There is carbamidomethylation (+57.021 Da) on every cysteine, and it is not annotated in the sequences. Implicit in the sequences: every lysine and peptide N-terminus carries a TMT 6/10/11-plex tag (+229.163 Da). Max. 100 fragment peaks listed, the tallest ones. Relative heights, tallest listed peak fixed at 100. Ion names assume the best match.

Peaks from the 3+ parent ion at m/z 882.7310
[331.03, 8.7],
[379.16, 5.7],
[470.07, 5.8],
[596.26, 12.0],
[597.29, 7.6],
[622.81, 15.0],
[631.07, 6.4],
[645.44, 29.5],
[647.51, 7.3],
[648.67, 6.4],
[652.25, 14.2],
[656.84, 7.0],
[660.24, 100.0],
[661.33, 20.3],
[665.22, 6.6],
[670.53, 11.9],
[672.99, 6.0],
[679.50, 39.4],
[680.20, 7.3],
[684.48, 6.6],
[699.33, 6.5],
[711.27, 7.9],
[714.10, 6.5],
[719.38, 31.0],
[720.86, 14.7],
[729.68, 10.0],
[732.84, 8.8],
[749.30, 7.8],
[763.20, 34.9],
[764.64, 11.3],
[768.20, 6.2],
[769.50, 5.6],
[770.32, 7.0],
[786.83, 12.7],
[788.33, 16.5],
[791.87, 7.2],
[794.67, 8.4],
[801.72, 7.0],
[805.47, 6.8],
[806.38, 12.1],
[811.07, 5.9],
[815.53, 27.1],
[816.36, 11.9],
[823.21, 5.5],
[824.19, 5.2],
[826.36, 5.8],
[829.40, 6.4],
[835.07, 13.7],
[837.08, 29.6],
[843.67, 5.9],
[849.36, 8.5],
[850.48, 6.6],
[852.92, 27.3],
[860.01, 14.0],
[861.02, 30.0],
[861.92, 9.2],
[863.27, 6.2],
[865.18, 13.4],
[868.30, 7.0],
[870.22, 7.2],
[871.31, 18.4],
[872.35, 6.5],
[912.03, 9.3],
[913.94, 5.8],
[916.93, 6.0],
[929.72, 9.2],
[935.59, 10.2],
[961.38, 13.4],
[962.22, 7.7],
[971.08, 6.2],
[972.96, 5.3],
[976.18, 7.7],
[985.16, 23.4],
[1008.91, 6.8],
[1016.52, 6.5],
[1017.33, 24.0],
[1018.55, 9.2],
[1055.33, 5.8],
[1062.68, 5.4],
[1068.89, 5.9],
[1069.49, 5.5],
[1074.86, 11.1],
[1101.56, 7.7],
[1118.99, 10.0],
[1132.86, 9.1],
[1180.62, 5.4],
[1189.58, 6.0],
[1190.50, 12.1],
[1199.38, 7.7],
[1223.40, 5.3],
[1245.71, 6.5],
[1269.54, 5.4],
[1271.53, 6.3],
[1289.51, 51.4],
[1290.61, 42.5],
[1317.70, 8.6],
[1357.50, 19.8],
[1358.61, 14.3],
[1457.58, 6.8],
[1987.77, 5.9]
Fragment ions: y(3) = 379.16 | b(11)++ = 645.44 | y(6) = 660.24 | y(6) 13C = 661.33 | y(14)++ = 679.50 | b(5) = 719.38 | y(15)++ or b(13)++ = 729.68 | y(16)-H2O++ = 749.30 | b(14)++ = 764.64 | y(7)-H2O = 770.32 | y(7) = 788.33 | b(15)-H2O++ = 806.38 | b(15)++ = 815.53 | b(16)-H2O++ = 835.07 | y(18)-H2O++ = 871.31 | b(18)++ = 929.72 | b(19)-H2O++ = 985.16 | b(8) = 1016.52 | y(10) = 1017.33 | y(12) = 1189.58 | b(11)-H2O = 1271.53 | b(11) = 1289.51 | b(11) 13C = 1290.61 | y(14) = 1357.50 | y(14) 13C = 1358.61 | b(13) = 1457.58
Putative IDs:
1) SEDGTPAEDGTPAATGGS[Formyl]QPPSM[Oxidation]GR	fairly confident, 85%
Formula: C103[13C]4H169N30[15N]O45S
Calculated monoisotopic mass: 2645.1714 Da
Share of listed intensity explained: 45%
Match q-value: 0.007
From protein: Myb-binding protein 1A (MYBBP1A, Q9BQG0)
Location: 1186-1210
Protein's organism: Homo sapiens
Order not shown by the fragments: S1-T5, P6-E8, D9-T11, P12-A13, G16-S18, P20-S22, M23-R25

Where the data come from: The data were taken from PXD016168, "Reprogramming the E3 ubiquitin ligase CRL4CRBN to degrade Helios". The sample was sourced from Homo sapiens. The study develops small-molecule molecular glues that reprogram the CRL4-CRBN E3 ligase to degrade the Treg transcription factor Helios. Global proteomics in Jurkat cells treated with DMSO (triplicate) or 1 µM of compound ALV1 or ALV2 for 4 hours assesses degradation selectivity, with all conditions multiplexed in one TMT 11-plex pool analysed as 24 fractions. Sample details: run type: fraction series; strain: Jurkat; material: cells; health: T-cell acute lymphoblastic leukemia cell line; time: 4 hours; tmt channels: vehicle (DMSO) x3, ALV1 1 µM, ALV2 1 µM; fraction: 7. Proteolysis: trypsin. Which instrument and fragmentation? Orbitrap Fusion Lumos and CID. Expect fragment mass errors of up to 0.5 m/z.